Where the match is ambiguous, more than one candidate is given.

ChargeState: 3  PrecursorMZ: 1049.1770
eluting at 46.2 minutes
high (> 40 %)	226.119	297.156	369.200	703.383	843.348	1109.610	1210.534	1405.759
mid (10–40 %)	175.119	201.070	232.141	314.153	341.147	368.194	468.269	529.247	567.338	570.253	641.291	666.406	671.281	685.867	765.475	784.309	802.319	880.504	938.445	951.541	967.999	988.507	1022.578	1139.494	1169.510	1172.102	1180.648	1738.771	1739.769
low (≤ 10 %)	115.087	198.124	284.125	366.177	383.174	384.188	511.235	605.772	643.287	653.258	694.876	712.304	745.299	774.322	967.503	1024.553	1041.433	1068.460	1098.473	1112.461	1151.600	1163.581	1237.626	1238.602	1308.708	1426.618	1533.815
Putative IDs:
1) [Carbamyl]-PADSGWMPQAAPC[Carbamidomethyl]LSGAPQASAADVVVVHGR, highly likely
Modifications: carbamylation on the N-terminus and carbamidomethylation on C13; Monoisotopic mass: 3144.4869 Da; Precursor mass error: +7.1 ppm; Intensity explained: 57%; Backbone bonds with an ion: 15 of 30; From protein: 3-ketoacyl-CoA thiolase, peroxisomal (ACAA1, P09110); Position in protein: 14-44; Organism: Homo sapiens
Assigned peaks: 175.119 is y1, 198.124 is int PQ-28, 226.119 is int PQ, 232.141 is y2, 297.156 is int PQA, 368.194 is int PQAA, 369.200 is y3, 384.188 is int PQAS, 468.269 is y4, 567.338 is y5, 666.406 is y6, 694.876 is y14-17(2+), 703.383 is y14(2+), 765.475 is y7, 880.504 is y8, 951.541 is y9, 1022.578 is y10, 1109.610 is y11, 1180.648 is y12, 1308.708 is y13, 1405.759 is y14, 1533.815 is y16

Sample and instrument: Sample source (organism): Homo sapiens. The peptide ions were fragmented by HCD.